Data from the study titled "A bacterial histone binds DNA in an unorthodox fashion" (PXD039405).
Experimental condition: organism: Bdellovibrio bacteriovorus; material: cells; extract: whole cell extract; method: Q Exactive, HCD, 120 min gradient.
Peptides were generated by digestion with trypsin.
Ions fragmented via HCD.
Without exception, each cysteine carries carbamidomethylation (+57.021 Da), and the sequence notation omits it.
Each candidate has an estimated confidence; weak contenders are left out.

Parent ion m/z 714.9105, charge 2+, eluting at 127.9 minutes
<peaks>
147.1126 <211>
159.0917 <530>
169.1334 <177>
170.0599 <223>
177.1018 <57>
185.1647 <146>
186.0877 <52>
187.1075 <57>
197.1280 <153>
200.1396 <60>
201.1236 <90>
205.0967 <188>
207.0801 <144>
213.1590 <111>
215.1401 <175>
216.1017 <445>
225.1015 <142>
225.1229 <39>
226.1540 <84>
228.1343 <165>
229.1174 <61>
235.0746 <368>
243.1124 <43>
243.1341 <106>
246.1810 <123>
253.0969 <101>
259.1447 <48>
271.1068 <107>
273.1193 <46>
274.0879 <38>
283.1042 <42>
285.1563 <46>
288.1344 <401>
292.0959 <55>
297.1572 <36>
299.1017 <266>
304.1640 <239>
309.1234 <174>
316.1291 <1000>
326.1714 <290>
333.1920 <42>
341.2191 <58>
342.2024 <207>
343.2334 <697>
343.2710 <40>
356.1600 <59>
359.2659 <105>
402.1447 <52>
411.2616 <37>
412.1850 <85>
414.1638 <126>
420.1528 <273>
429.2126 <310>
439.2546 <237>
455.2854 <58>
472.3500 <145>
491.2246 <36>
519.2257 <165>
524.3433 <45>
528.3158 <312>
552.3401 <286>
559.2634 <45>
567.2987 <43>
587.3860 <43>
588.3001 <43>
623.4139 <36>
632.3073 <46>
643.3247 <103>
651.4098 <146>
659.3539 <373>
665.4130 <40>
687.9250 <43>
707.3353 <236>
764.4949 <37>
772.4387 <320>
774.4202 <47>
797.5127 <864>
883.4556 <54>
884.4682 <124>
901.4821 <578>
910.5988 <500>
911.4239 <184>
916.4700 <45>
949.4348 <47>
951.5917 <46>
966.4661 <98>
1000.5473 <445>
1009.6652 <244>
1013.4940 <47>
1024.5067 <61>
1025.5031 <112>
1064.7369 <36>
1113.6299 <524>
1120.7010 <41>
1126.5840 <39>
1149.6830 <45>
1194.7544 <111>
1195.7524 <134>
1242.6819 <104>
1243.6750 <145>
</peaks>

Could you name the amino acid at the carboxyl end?
Lysine, i.e. K.

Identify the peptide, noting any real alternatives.
M[+15.9949]SGQVLPLDLLVK
Match confidence: 0.99

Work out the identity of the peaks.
{"147.1126": "y1", "246.1810": "y2", "359.2659": "y3", "472.3500": "y4", "797.5127": "y7", "910.5988": "y8", "1009.6652": "y9", "1194.7544": "y11", "235.0746": "b2", "292.0959": "b3", "420.1528": "b4", "519.2257": "b5", "632.3073": "b6", "1120.7010": "y10-17", "274.0879": "b3-18", "402.1447": "b4-18", "207.0801": "a2", "491.2246": "a5", "273.1193": "internal SGQ", "285.1563": "internal GQV", "326.1714": "internal PLD", "341.2191": "internal QVL", "342.2024": "internal LDL", "439.2546": "internal LPLD", "455.2854": "internal LDLL", "552.3401": "internal PLDLL", "651.4098": "internal PLDLLV", "1195.7524": "y11 isotope"}
Further peaks fit a co-eluting peptide: GFVVLGFPSNDFK [z=2] - b2 205.0967, b3 304.1640, y6 707.3353, y8 911.4239, y9 1024.5067